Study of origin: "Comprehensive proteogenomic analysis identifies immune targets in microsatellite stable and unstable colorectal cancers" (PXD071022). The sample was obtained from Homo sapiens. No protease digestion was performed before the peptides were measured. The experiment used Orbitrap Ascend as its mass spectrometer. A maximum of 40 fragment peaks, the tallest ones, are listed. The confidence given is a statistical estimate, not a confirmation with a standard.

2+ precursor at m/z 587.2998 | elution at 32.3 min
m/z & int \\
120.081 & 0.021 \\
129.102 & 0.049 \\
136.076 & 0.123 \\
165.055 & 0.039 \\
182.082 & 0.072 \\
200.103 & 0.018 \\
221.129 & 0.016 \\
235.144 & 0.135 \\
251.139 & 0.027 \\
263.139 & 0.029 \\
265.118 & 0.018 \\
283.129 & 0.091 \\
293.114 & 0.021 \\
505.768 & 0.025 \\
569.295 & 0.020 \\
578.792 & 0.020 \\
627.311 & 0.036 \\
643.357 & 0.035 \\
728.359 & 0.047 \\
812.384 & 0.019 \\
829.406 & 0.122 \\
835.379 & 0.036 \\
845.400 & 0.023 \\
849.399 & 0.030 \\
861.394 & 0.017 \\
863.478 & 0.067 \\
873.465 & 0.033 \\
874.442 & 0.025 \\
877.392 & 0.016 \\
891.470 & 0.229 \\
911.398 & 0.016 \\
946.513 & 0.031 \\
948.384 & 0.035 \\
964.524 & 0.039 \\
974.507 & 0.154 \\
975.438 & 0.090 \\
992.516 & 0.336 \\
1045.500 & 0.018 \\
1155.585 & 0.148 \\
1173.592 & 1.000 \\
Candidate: KKRDDTFTY (0.99)
Modified residues: none | Chemical formula: C52H80N14O17 | Theoretical neutral mass: 1172.5826 Da | Backbone bonds with an ion: 4 of 8 | Taxon: Homo sapiens | Observed mass: 1172.585 Da
Assigned peaks: y1 (182.082) | y2 (283.129) | y8 (1045.500) | b5 (643.357) | b7 (891.470) | b8 (992.516) | y2-H2O (265.118) | b7-H2O (873.465) | b7-NH3 (874.442) | b8-H2O (974.507) | a7 (863.478) | a8 (964.524) | parent-NH3 2+ (578.792) | parent (1173.592) | F immonium (120.081) | Y immonium (136.076)